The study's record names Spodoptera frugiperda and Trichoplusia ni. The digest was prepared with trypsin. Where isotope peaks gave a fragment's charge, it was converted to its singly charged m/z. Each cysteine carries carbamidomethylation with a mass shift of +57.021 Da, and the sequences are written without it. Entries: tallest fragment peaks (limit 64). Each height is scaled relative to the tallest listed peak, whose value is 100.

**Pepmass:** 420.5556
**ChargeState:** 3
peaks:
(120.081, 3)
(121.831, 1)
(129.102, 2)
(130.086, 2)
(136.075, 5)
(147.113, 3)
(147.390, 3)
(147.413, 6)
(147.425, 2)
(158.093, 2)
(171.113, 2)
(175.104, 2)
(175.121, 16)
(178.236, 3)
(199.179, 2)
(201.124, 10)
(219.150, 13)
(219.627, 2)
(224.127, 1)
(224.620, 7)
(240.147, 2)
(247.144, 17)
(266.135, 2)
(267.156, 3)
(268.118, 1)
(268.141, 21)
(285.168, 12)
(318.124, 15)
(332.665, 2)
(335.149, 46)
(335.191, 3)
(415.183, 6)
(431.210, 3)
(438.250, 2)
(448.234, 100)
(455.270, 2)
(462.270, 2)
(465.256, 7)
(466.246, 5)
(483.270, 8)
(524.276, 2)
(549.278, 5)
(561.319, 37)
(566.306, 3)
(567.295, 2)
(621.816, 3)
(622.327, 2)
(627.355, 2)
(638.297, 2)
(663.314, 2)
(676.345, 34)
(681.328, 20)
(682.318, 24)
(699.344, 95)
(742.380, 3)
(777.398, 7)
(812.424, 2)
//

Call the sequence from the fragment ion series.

With a charge of 3+, the precursor at m/z 420.5556 amounts to 1258.645 Da as a neutral molecule.

The y ladder begins at 19.018 (water plus a proton) and is read from the C-terminus:
y1 175.121: +156.103 = R
y2 335.149: +160.028 = C(+57.02)
y3 448.234: +113.085 = L/I
y4 561.319: +113.085 = L/I
y5 676.345: +115.026 = D
y6 777.398: +101.053 = T
How far from the last y ion to MH+? 482.25 = a stretch that the mass alone does not identify

Take a proton (1.007) as the start and read the b series from the N-terminus:
b2 285.168: +284.161 = a gap (could be Q + R, in either order)
b4 483.270: +198.102 = a gap (could be P + T, in either order)
b6 699.344: +216.074 = a gap (could be D + T, or E + S, in either order)
b7 812.424: +113.080 = L/I
Last b -> MH+ - H2O (whole peptide): 429.22 = a stretch that the mass alone does not identify

Together the steps give <284.161><198.102>TDLLCR, with each open stretch written as its mass. L = Leu or Ile.

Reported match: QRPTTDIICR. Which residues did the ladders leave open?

284.161 Da is QR, whose residues add up to 284.160.
198.102 Da is PT, whose residues add up to 198.100.
Whole peptide: calculated 1258.645 Da, measured 1258.645.

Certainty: 99%
Identified fragments: 175.121 y1 | 335.149 y2 | 448.234 y3 | 224.620 y3++ | 561.319 y4 | 676.345 y5 | 777.398 y6 | 566.306 y9++ | 285.168 b2 | 483.270 b4 | 699.344 b6 | 812.424 b7 | 158.093 y1-NH3 | 318.124 y2-NH3 | 431.210 y3-NH3 | 267.156 b2-H2O | 268.141 b2-NH3 | 465.256 b4-H2O | 466.246 b4-NH3 | 567.295 b5-NH3 | 681.328 b6-H2O | 682.318 b6-NH3 | 455.270 a4 | 415.183 internal PTTD